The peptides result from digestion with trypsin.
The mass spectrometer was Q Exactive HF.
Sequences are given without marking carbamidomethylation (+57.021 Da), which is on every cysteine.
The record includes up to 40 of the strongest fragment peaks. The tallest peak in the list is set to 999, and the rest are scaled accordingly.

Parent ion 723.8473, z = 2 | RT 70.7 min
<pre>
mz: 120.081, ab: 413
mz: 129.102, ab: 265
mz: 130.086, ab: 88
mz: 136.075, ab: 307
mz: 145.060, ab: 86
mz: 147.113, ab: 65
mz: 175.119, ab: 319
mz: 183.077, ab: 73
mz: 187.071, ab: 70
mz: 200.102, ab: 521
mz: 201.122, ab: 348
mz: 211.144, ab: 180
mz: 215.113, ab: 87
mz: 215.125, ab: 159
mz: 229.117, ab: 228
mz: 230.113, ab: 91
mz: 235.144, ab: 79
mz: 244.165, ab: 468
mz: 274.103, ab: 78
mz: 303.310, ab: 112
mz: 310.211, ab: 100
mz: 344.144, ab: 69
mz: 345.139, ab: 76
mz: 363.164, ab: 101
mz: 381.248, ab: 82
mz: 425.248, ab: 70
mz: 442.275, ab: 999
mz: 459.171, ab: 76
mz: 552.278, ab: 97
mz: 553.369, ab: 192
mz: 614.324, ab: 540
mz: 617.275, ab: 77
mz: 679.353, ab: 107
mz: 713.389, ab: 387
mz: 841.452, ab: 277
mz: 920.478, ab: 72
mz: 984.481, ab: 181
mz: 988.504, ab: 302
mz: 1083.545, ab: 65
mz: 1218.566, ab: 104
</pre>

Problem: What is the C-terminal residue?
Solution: Arginine, written R.

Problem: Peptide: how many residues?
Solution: The peptide is 13 residues long.

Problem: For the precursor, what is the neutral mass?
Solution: First m/z − 1.00728, then × 2: 1445.680 Da.

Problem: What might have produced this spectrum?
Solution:
1. VEDDFQVGDPVAR, probability 0.99

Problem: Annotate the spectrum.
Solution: 120.081 [imm(F)], 175.119 [y1], 201.122 [a2], 229.117 [b2], 344.144 [b3], 425.248 [y4-NH3], 442.275 [y4], 459.171 [b4], 552.278 [y10(2+)], 614.324 [y6], 713.389 [y7], 841.452 [y8], 1218.566 [y11]

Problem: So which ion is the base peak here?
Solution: The peak at m/z 442.275 is y4: the last 4 residues (PVAR), charge 1+.

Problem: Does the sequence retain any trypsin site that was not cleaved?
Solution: There are none.

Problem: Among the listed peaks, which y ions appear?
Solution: y1, y4, y6, y7, y8, y10 and y11.

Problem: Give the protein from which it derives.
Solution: Protocadherin Fat 4 (FAT4, A0A2B4T2G2), residues 1623 to 1635.